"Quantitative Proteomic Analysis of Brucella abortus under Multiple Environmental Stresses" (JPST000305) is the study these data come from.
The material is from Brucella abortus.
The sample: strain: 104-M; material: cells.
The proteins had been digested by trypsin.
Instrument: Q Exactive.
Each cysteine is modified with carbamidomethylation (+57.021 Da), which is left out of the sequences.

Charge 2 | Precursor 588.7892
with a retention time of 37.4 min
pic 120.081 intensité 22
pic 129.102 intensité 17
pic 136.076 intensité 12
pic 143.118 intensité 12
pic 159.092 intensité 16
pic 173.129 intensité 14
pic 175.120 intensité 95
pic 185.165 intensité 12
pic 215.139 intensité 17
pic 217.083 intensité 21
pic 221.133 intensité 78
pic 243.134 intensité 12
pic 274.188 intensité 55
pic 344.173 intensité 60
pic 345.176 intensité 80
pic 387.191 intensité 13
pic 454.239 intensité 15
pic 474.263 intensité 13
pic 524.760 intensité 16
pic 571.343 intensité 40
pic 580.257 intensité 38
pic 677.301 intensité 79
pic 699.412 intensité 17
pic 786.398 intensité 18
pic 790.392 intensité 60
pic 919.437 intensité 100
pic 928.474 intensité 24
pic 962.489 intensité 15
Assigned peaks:
175.12,y1
215.14,int. IE-CO
243.13,int. IE
274.19,y2
387.19,b4
677.30,y5
790.39,y6
919.44,y7
Peptide candidates:
1. SGIEICQDVR (high, 99%)
Modifications: only the fixed ones
Elemental formula: C47H81N15O18S
Monoisotopic mass: 1175.5605 Da
Precursor mass error: +2.9 ppm
Backbone bonds with an ion: 5 of 9
Taxon: Brucella abortus
Residues whose order the peaks leave open: S1-I3, C6-D8